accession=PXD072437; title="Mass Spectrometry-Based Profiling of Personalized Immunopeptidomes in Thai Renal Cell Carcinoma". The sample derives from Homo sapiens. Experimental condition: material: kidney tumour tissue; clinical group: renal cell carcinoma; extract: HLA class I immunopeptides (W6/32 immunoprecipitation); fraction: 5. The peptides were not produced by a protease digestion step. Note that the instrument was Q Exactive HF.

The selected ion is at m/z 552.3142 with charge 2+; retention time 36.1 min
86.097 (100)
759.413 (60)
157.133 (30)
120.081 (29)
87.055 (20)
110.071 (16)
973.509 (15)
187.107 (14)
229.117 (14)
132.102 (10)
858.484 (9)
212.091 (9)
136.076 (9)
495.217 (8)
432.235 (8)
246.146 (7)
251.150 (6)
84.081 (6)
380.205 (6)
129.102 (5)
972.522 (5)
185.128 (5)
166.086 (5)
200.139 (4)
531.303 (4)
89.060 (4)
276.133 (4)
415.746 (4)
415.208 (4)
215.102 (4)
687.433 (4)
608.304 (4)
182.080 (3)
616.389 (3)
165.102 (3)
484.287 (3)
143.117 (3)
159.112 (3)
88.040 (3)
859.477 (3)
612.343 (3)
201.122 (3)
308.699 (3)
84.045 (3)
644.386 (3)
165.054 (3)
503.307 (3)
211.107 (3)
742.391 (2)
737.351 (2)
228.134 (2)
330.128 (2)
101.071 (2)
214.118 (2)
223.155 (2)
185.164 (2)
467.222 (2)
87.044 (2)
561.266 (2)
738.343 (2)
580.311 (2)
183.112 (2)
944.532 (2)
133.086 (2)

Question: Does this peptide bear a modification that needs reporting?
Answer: Negative.

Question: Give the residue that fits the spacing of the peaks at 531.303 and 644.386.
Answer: Between the peaks lies a gap of 113.083, matching leucine or isoleucine (L/I), for which the residue mass is 113.084.

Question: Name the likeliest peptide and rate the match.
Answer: FQRVLDVNL (almost certain, 99%)

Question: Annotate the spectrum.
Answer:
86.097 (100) Imm-L/I
759.413 (60) b(6)
157.133 (30) unknown
120.081 (29) Imm-F
87.055 (20) Imm-N
110.071 (16) unknown
973.509 (15) unknown
187.107 (14) internal-DV-CO
229.117 (14) y(2)-NH3
132.102 (10) y(1)
858.484 (9) b(7)
212.091 (9) unknown
136.076 (9) unknown
495.217 (8) unknown
432.235 (8) b(3)
246.146 (7) y(2)
251.150 (6) unknown
84.081 (6) unknown
380.205 (6) unknown
129.102 (5) unknown
972.522 (5) b(8)
185.128 (5) unknown
166.086 (5) unknown
200.139 (4) unknown
531.303 (4) b(4)
89.060 (4) unknown
276.133 (4) b(2)
415.746 (4) unknown
415.208 (4) b(3)-NH3
215.102 (4) internal-DV
687.433 (4) unknown
608.304 (4) unknown
182.080 (3) unknown
616.389 (3) a(5)
165.102 (3) unknown
484.287 (3) internal-RVLD
143.117 (3) unknown
159.112 (3) unknown
88.040 (3) Imm-D
859.477 (3) unknown
612.343 (3) unknown
201.122 (3) unknown
308.699 (3) unknown
84.045 (3) Imm-Q-NH3
644.386 (3) b(5)
165.054 (3) unknown
503.307 (3) a(4)
211.107 (3) unknown
742.391 (2) b(6)-NH3
737.351 (2) unknown
228.134 (2) y(2)-H2O
330.128 (2) unknown
101.071 (2) Imm-Q
214.118 (2) internal-VN
223.155 (2) unknown
185.164 (2) unknown
467.222 (2) unknown
87.044 (2) unknown
561.266 (2) unknown
738.343 (2) unknown
580.311 (2) unknown
183.112 (2) unknown
944.532 (2) a(8)
133.086 (2) unknown

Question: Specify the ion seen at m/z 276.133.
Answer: The peak at m/z 276.133 is the ion b(2), which here means the first 2 residues (FQ), charge 1+.

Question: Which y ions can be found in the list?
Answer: y1 and y2.

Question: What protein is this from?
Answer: 3-hydroxyacyl-CoA dehydrogenase type-2 (HSD17B10, Q99714), residues 114 to 122.